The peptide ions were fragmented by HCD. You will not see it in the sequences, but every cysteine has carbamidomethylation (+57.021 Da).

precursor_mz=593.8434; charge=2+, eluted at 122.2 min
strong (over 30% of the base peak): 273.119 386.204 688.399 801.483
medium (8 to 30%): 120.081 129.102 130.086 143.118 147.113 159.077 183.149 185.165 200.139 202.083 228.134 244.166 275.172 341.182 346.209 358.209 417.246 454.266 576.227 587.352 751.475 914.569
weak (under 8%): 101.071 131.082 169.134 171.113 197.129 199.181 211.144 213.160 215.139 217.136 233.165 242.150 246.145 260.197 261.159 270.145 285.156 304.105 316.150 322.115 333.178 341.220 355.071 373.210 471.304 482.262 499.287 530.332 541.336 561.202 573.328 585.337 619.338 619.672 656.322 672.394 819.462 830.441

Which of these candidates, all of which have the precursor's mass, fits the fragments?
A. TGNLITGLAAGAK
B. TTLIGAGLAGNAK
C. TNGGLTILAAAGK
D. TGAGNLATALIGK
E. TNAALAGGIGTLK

TGNLITGLAAGAK, choice A.

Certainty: 0.99
Fragment assignments: 147.113: y1, 275.172: y3, 346.209: y4, 417.246: y5, 530.332: y6, 587.352: y7, 688.399: y8, 801.483: y9, 914.569: y10, 159.077: b2, 273.119: b3, 386.204: b4, 499.287: b5, 129.102: y1-H2O, 130.086: y1-NH3, 200.139: y2-H2O, 482.262: b5-NH3, 131.082: a2, 358.209: a4, 143.118: int(GL-CO), 171.113: int(GL), 197.129: int(IT-H2O), 215.139: int(IT), 228.134: int(NL), 242.150: int(GLA), 285.156: int(GNL), 341.220: int(NLI)